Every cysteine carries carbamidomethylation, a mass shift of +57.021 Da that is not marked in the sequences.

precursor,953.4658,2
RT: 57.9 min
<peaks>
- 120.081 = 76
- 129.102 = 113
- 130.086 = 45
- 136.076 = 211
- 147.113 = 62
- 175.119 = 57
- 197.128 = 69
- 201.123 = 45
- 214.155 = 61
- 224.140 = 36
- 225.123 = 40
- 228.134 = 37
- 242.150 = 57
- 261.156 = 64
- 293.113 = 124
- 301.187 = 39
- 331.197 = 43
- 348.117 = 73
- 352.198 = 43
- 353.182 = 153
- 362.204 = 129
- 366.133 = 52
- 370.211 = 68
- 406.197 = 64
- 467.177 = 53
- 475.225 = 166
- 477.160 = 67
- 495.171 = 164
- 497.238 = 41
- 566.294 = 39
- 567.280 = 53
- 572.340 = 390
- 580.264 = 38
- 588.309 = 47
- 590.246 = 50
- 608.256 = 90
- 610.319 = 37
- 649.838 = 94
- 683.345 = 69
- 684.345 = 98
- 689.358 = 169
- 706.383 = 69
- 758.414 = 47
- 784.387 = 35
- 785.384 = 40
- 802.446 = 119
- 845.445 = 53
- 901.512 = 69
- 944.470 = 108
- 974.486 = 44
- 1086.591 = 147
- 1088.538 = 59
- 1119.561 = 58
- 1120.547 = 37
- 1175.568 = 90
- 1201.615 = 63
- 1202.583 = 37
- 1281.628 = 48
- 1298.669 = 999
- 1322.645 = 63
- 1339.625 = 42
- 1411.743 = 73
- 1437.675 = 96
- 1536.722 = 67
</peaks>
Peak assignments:
147.113,y1
261.156,y3
362.204,y4
572.340,y6
758.414,y7
845.445,y8
974.486,y9
1088.538,y10
1175.568,y11
1322.645,y12
1437.675,y13
1536.722,y14
242.150,b2
370.211,b3
129.102,y1-H2O
130.086,y1-NH3
224.140,b2-H2O
225.123,b2-NH3
352.198,b3-H2O
353.182,b3-NH3
566.294,b5-H2O
567.280,b5-NH3
214.155,a2
944.470,prec-H2O 2+
120.081,imm. F
First choice: QLQVDFSNESWPITGGK, probability 90%
PTMs: none
Elemental formula: C85H128N22O28
Theoretical neutral mass: 1904.9268 Da
Share of listed intensity explained: 35%
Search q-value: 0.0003
Neutral mass: 1904.917 Da

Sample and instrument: For digestion, trypsin was used. Fragmentation: HCD.